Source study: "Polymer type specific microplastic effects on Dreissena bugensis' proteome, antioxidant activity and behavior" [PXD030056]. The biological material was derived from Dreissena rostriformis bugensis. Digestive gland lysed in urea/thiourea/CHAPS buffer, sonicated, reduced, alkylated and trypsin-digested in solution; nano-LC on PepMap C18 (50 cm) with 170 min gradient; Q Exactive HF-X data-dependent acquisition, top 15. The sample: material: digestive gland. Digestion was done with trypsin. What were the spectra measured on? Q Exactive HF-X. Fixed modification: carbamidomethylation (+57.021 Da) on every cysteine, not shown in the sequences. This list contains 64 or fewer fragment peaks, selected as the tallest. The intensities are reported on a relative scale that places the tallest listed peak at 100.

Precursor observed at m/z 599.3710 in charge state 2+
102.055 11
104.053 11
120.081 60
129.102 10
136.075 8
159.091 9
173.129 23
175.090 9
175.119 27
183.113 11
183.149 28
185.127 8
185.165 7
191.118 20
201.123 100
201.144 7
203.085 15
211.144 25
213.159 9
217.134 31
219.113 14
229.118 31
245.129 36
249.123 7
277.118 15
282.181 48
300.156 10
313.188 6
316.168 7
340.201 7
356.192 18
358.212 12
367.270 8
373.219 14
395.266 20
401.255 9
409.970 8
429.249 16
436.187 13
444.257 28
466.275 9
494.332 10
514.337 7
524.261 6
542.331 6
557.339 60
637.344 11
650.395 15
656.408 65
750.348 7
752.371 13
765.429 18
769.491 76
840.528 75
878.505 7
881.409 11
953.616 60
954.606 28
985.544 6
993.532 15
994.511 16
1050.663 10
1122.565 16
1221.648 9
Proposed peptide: FPLALVLAPTR (confidence 99%)
Mods: none; Formula: C58H96N14O13; Precursor error: -0.6 ppm; Protein match: RNA helicase (DPMN_135998, A0A9D4JDD9); Neutral mass: 1196.727 Da; Peptide ends: one end was not made by the enzyme; Order not shown by the fragments: P9-T10
Peak identities: 120.081: imm. F, 175.119: y1, 183.149: PL-CO internal, 185.127: LA internal, 185.165: LV-CO internal, 211.144: PL internal, 213.159: LV internal, 217.134: a2, 245.129: b2, 282.181: PLA internal, 340.201: b3-H2O, 356.192: y3-NH3, 358.212: b3, 373.219: y3, 395.266: PLAL internal, 401.255: a4, 429.249: b4, 444.257: y4, 494.332: PLALV internal, 514.337: a5, 542.331: b5, 557.339: y5, 656.408: y6, 769.491: y7, 840.528: y8, 953.616: y9, 1050.663: y10